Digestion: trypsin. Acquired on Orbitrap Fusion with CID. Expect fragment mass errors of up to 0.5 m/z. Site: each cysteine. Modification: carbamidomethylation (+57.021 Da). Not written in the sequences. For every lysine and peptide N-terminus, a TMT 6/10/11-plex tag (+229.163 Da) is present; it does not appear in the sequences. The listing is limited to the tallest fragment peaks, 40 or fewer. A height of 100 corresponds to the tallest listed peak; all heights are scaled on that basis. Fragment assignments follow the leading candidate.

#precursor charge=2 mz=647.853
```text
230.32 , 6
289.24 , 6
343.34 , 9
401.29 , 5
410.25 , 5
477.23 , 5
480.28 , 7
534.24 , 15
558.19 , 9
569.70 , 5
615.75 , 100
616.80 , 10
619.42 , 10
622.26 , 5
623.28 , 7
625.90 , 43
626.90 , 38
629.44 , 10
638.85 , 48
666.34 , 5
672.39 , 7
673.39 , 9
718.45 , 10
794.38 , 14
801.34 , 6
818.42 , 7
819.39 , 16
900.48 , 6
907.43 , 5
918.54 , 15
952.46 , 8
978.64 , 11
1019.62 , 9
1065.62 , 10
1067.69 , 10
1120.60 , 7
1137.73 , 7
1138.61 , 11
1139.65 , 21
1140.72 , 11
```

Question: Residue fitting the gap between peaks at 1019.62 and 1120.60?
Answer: The gap equals 100.98 and corresponds to threonine (T), which has a residue mass of 101.05.

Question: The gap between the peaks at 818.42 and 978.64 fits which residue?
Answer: A residue mass of 160.03, that of cysteine (C) with carbamidomethylation, matches the observed gap of 160.22.

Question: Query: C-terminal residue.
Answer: Arginine (R).

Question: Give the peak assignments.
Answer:
* 818.42 = y8
* 978.64 = y9 +C
* 477.23 = b2 +SC
* 534.24 = b3 +G
* 718.45 = b5 +IA
* 819.39 = b6 +T
* 918.54 = b7 +V
* 1019.62 = b8 +T
* 1120.60 = b9 +T
* 629.44 = b4-H2O
* 900.48 = b7-H2O
* 619.42 = a4
* 638.85 = p-H2O++

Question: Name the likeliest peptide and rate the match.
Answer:
  SCGIATVTTR	almost certain

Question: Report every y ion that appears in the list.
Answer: y8 and y9.

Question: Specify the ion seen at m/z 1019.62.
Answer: The ion observed at m/z 1019.62 is b8. It represents the first 8 residues (SCGIATVT), charge 1+.

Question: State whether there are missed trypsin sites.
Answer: No site was missed.

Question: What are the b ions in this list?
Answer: b2, b3, b5, b6, b7, b8 and b9.